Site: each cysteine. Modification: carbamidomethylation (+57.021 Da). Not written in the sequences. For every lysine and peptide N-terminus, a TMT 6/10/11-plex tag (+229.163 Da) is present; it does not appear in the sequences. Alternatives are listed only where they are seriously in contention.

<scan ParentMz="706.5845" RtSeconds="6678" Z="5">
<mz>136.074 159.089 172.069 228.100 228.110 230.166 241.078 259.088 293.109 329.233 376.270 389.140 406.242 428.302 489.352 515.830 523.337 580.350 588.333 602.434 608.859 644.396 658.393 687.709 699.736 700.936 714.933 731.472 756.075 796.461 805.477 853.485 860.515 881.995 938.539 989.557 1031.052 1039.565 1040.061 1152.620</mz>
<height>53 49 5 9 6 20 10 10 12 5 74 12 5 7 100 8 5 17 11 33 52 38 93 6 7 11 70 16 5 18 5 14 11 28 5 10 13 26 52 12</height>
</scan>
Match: VVSTGKEGVIYNGLSDWLYEEEILK
Estimated confidence: 0.99
Formula: C154[13C]12H261N32[15N]3O48
Protein match: A-type potassium channel modulatory protein DPP6 (Dpp6, Q9Z218)
Precursor neutral mass: 3527.886 Da
Order not fixed by the main ion series: S3-K6, S15-D16, W17-L18
Annotated peaks: 376.270 (y1+), 489.352 (y2+), 602.434 (y3+), 731.472 (y4+), 860.515 (y5+), 989.557 (y6+), 1152.620 (y7+), 329.233 (b1+), 428.302 (b2+), 515.830 (b6++), 580.350 (b7++), 608.859 (b8++), 658.393 (b9++), 714.933 (b10++), 796.461 (b11++), 853.485 (b12++), 881.995 (b13++), 938.539 (b14++), 1039.565 (b16++), 1031.052 (b16-NH3++), 172.069 (internal NG), 241.078 (internal EE-H2O), 259.088 (internal EE), 293.109 (internal YE), 389.140 (internal SDW), 136.074 (Imm-Y), 159.089 (Imm-W), 230.166 (intact tag), 1040.061 (b16++ isotope)

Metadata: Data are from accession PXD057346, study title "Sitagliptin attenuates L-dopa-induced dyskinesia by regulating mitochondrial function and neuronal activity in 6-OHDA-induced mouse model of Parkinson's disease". The material is from Mus musculus. Recorded for this sample: run type: fraction series; material: striatum; mixed conditions: vehicle + L-dopa and sitagliptin + L-dopa; fraction: fraction 09. Digested with trypsin. Peptides were fragmented with HCD and the spectra were recorded on Orbitrap Exploris 240.